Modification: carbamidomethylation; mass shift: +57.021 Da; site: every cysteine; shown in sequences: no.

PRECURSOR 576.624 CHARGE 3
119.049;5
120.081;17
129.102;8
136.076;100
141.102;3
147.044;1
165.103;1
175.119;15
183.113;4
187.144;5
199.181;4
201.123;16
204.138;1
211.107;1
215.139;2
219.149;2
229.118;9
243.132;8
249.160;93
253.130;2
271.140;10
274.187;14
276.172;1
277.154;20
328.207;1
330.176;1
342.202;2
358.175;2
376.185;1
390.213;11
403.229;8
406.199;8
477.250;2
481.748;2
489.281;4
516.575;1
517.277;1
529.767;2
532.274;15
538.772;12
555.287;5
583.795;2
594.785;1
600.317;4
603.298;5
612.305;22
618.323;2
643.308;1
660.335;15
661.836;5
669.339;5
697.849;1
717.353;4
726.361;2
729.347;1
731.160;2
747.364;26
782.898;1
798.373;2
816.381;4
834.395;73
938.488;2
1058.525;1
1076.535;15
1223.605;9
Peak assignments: y1 +R 175.119, y2 +V 274.187, y3 +E 403.229, y4 +E 532.274, y5 +Q 660.335, y6 +S 747.364, y7 +S 834.395, y8 +K[GG] 1076.535, y8^2 538.772, y9 +F 1223.605, y9^2 612.305, y10^2 +V 661.836, y11^2 +E 726.361, y12^2 +I 782.898, b2 +YI 277.154, b3 +E 406.199, y5-NH3 643.308, y6-H2O 729.347, y7-H2O 816.381, y8-H2O 1058.525, y8-H2O^2 529.767, y9-H2O^2 603.298, y11-H2O^2 717.353, a2 249.160, internal EV-CO 201.123, internal EV-H2O 211.107, internal IE-CO 215.139, internal EV 229.118, internal IE 243.132, internal K[GG]S 330.176, internal IEV 342.202, internal EVF-H2O 358.175, internal EVF 376.185, internal FK[GG] 390.213, internal VFK[GG] 489.281, internal EVFK[GG] 618.323, imm(F) 120.081, imm(Y) 136.076
Proposed peptide: YIEVFK[GG]SSQEEVR
Estimated confidence: confident
Mods: a diglycine remnant of ubiquitin on K6
Bonds covered: 12 of 12
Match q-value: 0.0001
Measured neutral mass: 1726.850 Da

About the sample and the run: The sample material stems from Mus musculus. The sample: material: macrophages; treatment: interleukin-4; extract: K-ε-GG ubiquitin remnant peptide enrichment. Digestion of the proteins employed trypsin. Acquisition: HCD on Q Exactive.